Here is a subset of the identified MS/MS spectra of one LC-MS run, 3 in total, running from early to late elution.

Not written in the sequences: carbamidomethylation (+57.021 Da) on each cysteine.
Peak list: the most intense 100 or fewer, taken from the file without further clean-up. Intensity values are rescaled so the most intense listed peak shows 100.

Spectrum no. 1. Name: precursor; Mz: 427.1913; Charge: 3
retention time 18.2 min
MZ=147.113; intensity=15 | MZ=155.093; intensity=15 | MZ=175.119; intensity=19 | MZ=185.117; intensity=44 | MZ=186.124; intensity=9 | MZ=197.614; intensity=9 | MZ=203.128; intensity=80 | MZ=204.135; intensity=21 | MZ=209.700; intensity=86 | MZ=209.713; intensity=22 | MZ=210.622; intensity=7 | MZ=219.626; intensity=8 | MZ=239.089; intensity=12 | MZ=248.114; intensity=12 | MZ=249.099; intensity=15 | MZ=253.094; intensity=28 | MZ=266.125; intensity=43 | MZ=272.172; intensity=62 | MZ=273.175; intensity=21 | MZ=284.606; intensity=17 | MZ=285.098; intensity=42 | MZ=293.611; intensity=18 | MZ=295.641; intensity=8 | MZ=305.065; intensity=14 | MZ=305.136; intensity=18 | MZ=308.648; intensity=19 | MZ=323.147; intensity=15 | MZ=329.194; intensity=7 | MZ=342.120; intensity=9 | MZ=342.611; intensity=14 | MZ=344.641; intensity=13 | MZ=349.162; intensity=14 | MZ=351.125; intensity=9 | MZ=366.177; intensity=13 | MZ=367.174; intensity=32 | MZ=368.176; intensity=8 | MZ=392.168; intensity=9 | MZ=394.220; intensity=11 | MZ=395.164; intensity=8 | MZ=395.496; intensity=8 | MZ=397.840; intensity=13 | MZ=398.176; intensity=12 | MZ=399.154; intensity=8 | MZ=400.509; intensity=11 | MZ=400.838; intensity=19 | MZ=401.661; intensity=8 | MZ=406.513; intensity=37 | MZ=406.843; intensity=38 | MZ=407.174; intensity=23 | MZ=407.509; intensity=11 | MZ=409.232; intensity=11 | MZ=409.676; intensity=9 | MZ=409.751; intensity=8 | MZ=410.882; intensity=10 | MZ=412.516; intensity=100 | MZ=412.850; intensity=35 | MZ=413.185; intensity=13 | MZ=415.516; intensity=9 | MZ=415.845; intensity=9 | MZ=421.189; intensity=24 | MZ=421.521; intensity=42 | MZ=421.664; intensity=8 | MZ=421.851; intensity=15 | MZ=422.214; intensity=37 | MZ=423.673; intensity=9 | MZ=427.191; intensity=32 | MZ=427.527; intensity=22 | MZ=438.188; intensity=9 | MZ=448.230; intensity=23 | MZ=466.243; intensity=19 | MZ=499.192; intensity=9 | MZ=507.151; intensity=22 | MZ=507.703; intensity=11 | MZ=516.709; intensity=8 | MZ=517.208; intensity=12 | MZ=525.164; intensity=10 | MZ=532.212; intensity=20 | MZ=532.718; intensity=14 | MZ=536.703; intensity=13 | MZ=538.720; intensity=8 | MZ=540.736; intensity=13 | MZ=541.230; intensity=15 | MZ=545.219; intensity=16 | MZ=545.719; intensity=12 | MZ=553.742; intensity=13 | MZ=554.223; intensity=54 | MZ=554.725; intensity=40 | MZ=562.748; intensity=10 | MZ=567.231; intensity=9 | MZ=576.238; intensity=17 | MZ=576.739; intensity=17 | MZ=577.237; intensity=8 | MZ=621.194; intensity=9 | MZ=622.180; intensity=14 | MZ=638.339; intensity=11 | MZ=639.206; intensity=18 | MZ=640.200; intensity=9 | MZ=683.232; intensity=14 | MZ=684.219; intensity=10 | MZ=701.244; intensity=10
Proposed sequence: HQTVLDNTEGK + a calcium ion in place of two protons (+37.947 Da) (site open)
Posterior probability: 90%
Fragment assignments:
ion	m/z
y(1)	147.11
y(2)	204.14
y(6)	701.24
y(6)^2	351.13
y(8)^3	305.14
b(2)	266.13
b(3)	367.17
b(4)	466.24
b(7)^2	423.67
b(9)^2	538.72
b(10)^2	567.23
y(2)-H2O	186.12
y(6)-H2O	683.23
y(6)-NH3	684.22
y(6)-H2O^2	342.12
y(6)-NH3^2	342.61
y(7)-NH3^2	399.15
y(10)-H2O^2	562.75
b(2)-H2O	248.11
b(2)-NH3	249.10
b(3)-H2O	349.16
b(4)-H2O	448.23
parent-H2O^3	421.19
parent-NH3^3	421.52
parent^3	427.19
b(3) M+1	368.18
parent-NH3^3 M+1	421.85
parent^3 M+1	427.53

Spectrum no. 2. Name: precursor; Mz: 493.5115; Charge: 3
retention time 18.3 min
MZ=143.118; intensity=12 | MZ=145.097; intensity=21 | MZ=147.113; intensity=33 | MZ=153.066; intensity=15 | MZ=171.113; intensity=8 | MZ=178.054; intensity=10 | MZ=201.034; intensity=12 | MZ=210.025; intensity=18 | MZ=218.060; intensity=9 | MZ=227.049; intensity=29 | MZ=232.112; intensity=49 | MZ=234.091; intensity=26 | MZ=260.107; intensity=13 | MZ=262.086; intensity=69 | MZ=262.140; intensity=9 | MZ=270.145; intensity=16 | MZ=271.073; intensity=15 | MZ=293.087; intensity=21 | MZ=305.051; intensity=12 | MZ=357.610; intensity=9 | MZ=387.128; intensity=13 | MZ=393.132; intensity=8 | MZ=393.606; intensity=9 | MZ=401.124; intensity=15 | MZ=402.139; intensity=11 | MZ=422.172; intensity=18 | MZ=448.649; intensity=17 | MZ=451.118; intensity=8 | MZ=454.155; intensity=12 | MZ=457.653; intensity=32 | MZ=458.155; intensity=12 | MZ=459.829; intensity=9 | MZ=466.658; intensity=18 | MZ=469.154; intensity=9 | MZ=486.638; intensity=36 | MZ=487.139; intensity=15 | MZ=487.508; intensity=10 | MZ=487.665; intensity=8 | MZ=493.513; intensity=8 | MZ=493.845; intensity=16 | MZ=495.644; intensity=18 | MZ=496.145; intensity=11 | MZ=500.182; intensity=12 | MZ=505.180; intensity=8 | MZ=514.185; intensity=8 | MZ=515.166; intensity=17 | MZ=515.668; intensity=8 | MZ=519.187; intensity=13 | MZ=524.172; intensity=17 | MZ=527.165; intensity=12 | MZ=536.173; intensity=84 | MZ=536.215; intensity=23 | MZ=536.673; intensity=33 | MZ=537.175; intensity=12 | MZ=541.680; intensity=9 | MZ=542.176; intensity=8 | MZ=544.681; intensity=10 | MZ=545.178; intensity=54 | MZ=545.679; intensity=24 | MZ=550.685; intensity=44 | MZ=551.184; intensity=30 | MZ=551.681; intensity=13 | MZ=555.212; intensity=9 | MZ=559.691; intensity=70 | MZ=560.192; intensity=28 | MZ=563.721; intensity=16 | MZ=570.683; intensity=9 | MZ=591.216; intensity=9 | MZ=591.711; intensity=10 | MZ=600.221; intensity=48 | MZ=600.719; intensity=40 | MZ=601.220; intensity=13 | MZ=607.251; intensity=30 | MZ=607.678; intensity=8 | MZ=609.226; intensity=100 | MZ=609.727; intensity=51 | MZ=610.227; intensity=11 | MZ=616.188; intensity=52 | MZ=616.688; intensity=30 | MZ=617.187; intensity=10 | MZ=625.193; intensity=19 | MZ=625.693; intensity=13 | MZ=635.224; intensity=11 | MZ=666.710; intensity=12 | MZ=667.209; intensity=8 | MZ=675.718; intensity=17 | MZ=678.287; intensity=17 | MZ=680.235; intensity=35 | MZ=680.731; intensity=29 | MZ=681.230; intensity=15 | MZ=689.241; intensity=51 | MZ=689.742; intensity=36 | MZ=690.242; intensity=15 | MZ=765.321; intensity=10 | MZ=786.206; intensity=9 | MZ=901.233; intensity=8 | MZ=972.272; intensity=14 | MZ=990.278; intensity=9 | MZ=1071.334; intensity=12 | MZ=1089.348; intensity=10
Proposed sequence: TCVADESAANCDK and a calcium ion in place of two protons (+37.947 Da), position not fixed by the fragments
Posterior probability: 90%
Taxon: Mus musculus
Fragment assignments:
ion	m/z
y(1)	147.11
y(2)	262.14
y(3)	422.17
y(4)	536.22
y(5)	607.25
y(6)	678.29
y(7)	765.32
y(8)^2	466.66
y(9)^2	524.17
y(10)^2	559.69
y(11)^2	609.23
y(12)^2	689.24
y(12)^3	459.83
b(2)	262.09
y(4)-NH3	519.19
y(8)-H2O^2	457.65
y(9)-H2O^2	515.17
y(10)-H2O^2	550.69
y(11)-H2O^2	600.22
y(12)-H2O^2	680.24
a(2)	234.09
parent-H2O^3	487.51
parent^3	493.51
VA-CO internal	143.12
VA internal	171.11
CV-CO internal	232.11
CV internal	260.11
y(8)-H2O^2 M+1	458.16
y(9)-H2O^2 M+1	515.67
y(10)-H2O^2 M+1	551.18
y(10)-H2O^2 M+2	551.68
y(10)^2 M+1	560.19
y(11)-H2O^2 M+1	600.72
y(11)-H2O^2 M+2	601.22
y(11)^2 M+1	609.73
y(11)^2 M+2	610.23
y(12)-H2O^2 M+1	680.73
y(12)-H2O^2 M+2	681.23
y(12)^2 M+1	689.74
y(12)^2 M+2	690.24

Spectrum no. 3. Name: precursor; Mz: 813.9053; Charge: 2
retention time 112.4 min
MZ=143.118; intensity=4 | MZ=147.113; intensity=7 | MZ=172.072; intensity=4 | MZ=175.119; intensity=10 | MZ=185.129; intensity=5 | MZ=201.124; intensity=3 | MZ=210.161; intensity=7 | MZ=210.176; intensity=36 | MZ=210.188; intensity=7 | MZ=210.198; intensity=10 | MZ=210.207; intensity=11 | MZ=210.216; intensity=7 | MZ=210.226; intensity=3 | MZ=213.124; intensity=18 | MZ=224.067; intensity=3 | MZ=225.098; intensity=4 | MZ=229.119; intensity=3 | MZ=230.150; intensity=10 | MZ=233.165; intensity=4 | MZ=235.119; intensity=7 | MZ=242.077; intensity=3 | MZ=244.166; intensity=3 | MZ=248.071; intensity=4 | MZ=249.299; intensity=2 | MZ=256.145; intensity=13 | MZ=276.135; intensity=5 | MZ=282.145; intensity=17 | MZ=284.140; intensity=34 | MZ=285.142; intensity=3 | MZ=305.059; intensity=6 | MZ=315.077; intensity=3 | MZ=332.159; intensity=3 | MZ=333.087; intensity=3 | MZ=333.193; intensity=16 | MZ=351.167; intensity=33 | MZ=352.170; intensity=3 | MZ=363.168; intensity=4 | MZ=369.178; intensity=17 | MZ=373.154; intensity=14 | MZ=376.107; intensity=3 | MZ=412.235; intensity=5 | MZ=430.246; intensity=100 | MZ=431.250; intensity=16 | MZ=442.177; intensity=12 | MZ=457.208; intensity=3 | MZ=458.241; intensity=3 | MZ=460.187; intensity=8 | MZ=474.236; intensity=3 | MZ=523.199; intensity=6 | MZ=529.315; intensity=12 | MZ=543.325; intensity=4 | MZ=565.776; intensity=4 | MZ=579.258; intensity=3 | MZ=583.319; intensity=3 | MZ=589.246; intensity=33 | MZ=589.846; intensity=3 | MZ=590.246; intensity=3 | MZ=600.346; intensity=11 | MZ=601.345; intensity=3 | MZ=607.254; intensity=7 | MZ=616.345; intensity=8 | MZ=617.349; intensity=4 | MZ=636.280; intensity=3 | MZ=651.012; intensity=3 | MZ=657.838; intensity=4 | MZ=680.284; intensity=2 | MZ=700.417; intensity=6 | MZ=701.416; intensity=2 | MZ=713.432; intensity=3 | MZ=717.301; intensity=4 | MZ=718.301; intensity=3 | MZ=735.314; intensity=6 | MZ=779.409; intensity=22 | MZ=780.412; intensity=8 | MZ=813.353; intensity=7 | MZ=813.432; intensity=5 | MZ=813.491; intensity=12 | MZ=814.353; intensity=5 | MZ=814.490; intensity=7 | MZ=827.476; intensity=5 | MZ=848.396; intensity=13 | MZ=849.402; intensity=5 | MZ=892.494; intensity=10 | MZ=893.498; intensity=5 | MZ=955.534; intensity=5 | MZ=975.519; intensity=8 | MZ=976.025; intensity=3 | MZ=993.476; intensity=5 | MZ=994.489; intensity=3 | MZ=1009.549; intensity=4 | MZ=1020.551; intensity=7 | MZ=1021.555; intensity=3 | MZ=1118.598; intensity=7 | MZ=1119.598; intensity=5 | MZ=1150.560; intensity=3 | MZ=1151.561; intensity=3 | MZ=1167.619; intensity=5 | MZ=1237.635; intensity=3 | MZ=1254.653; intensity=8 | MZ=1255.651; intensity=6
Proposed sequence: [+27.9949]-ALCSFQIYSVPWK
Posterior probability: 90%
Molecular formula: C77H111N17O20S
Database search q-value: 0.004
Taxon: Mus musculus
Stretches of unproven order: A1-L2
Fragment assignments:
ion	m/z
y(1)	147.11
y(2)	333.19
y(3)	430.25
y(4)	529.32
y(5)	616.35
y(6)	779.41
y(7)	892.49
y(8)	1020.55
y(9)	1167.62
y(10)	1254.65
b(2)	213.12
b(3)	373.15
b(4)	460.19
b(5)	607.25
b(6)	735.31
b(7)	848.40
y(3)-H2O	412.24
y(10)-NH3	1237.64
b(4)-H2O	442.18
b(5)-H2O	589.25
b(6)-H2O	717.30
a(2)	185.13
a(5)	579.26
CS internal	248.07
PW-CO internal	256.15
FQ internal	276.14
PW internal	284.14
SFQ internal	363.17
CSFQ internal	523.20
PW internal M+1	285.14
y(3) M+1	431.25
b(5)-H2O M+1	590.25
y(5) M+1	617.35
b(6)-H2O M+1	718.30
y(6) M+1	780.41
b(7) M+1	849.40
y(7) M+1	893.50
y(8) M+1	1021.56
y(10) M+1	1255.65

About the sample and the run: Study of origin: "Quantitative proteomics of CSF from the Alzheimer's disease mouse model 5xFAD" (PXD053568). The sample was taken from Mus musculus. 5 µL CSF digested with LysC/trypsin in ammonium bicarbonate with deoxycholate, reduced and alkylated, STAGE-tip C18 desalting; EASY-nLC 1000, 120 min gradient, Q Exactive HF, DDA and DIA; label-free quantification. Conditions of this sample: material: cerebrospinal fluid. The protease here was trypsin. The fragmentation method was HCD, and the measurements were made on Q Exactive HF.